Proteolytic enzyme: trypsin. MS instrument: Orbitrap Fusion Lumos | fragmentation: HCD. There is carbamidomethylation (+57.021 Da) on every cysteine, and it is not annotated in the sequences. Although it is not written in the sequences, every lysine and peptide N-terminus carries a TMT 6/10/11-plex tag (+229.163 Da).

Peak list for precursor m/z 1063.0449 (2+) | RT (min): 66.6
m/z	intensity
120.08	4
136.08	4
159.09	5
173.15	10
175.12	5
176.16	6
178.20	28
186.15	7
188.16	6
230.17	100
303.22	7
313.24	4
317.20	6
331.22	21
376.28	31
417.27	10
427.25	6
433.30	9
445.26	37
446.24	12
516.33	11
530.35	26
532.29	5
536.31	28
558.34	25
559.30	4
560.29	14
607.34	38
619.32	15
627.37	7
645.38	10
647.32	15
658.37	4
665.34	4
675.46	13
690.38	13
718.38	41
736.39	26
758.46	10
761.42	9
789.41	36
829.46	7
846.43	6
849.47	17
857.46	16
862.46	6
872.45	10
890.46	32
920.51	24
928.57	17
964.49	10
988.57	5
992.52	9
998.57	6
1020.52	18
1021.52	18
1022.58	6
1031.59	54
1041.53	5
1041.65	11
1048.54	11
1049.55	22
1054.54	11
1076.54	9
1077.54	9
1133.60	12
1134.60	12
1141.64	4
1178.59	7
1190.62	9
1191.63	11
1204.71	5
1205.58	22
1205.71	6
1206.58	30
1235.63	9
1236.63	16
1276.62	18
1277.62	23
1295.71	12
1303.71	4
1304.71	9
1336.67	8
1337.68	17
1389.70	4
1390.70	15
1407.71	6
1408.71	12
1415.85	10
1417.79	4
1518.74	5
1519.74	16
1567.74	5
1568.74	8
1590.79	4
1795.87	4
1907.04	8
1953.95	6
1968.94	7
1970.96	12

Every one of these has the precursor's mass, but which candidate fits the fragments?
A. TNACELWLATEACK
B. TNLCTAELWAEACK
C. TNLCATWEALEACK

Answer: C
The b and y ions that match come to 8 for A, 14 for B and 22 for C.

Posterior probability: 99%
What each peak is: 230.17 = cleaved tag | 718.38 = b4 | 607.34 = y3 | 445.26 = b2 | 789.41 = b5 | 890.46 = b6 | 376.28 = y1 | 1206.58 = b8 isotope | 536.31 = y2 | 530.35 = a3 | 736.39 = y4 | 558.34 = b3 | 920.51 = y6 | 1277.62 = b9 isotope | 1205.58 = b8 | 1049.55 = y7 | 331.22 = b1 | 1276.62 = b9 | 849.47 = y5 | 690.38 = a4 | 1048.54 = a7 | 872.45 = b6-H2O | 417.27 = a2 | 1077.54 = b7 isotope | 1076.54 = b7 | 761.42 = a5 | 1235.63 = y8 | 1336.67 = y9 | 1568.74 = y11 isotope | 303.22 = a1 | 427.25 = b2-H2O | 862.46 = a6 | 1407.71 = y10 | 1518.74 = b11 | 159.09 = Imm-W | 1567.74 = y11 | 1389.70 = b10